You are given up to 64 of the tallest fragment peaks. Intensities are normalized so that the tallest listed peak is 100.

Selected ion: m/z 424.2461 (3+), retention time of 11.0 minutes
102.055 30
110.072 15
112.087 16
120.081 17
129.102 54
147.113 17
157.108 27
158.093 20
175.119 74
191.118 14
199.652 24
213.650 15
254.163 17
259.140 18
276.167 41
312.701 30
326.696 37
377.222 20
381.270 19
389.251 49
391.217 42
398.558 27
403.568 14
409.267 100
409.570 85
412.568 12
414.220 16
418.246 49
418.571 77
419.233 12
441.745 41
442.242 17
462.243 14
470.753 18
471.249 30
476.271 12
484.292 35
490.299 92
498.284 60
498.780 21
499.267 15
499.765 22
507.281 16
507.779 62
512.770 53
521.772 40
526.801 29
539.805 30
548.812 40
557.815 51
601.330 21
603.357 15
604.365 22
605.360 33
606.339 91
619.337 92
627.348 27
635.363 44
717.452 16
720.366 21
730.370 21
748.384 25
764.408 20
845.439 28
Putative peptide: RRLPEETLTR (99%)
PTMs: none; Molecular formula: C53H95N19O17; Precursor error: +0.9 ppm; Backbone bonds with an ion: 9 of 9; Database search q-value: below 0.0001; From protein: Putative SAM-dependent methyltransferase (Amuc_1821, B2UN28); Organism: Akkermansia muciniphila; Measured neutral mass: 1269.716 Da; Residues whose order the peaks leave open: none
Explained peaks:
* 102.055 = immonium E
* 112.087 = immonium R-NH3
* 157.108 = b2++
* 158.093 = y1-NH3
* 175.119 = y1
* 213.650 = b3++
* 259.140 = y2-NH3
* 276.167 = y2
* 326.696 = b5++
* 389.251 = y3
* 391.217 = b6++
* 409.267 = b3-NH3
* 414.220 = y7-H2O++
* 418.246 = p-H2O+++
* 418.571 = p-NH3+++
* 441.745 = b7++
* 470.753 = y8-H2O++
* 471.249 = y8-NH3++
* 490.299 = y4
* 498.284 = b8++
* 539.805 = b9-H2O++
* 548.812 = b9++
* 557.815 = y9++
* 601.330 = y5-H2O
* 619.337 = y5
* 635.363 = b5-NH3
* 730.370 = y6-H2O
* 748.384 = y6
* 764.408 = b6-NH3
* 845.439 = y7

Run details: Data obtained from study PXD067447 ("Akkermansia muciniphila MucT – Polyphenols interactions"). The origin of the sample is Akkermansia muciniphila ATCC BAA-835. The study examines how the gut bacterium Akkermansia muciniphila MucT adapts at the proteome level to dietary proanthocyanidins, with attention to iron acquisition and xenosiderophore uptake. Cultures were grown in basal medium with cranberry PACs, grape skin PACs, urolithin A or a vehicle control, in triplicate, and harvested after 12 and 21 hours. Experimental condition: strain: MucT (ATCC BAA-835); material: cells; medium: basal medium; treatment: vehicle control; time: 21 h. Proteolysis: trypsin. Setup: Orbitrap Exploris 480, HCD.